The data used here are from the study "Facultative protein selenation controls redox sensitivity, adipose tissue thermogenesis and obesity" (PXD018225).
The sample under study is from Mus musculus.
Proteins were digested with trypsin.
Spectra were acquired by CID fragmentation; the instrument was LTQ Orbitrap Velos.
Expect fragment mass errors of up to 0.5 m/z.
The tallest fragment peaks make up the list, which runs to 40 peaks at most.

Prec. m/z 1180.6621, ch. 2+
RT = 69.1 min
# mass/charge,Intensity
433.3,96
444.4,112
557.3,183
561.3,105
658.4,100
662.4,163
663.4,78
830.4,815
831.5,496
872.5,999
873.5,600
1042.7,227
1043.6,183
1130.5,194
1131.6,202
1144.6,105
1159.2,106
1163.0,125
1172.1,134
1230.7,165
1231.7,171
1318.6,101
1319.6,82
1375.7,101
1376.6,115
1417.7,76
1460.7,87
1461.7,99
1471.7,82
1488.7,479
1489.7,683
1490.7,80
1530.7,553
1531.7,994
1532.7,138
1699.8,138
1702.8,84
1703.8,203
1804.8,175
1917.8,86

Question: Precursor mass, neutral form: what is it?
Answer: From (m/z − 1.00728) × 2 we get 2359.310 Da.

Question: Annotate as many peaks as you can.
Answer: y2 +GK[+229.1629] 433.3, y3 +Q 561.3, y4 +T 662.4, y6 +PL 872.5, y8 +GL 1042.7, y10 +ST 1230.7, y14 1530.7, y16 +GD 1702.8, b2 +[+229.1629]-TL 444.4, b3 +L 557.3, b4 +T 658.4, b6 +GD 830.4, b10 1130.5, b12 +ST 1318.6, b13 +G 1375.7, b14 +L 1488.7, a14 1460.7, y4+i 663.4, b6+i 831.5, y6+i 873.5, y8+i 1043.6, b12+i 1319.6

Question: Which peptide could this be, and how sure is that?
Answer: [+229.1629]-TLLTGDGGGESTGLPLTQGK[+229.1629]
Est. probability: 99%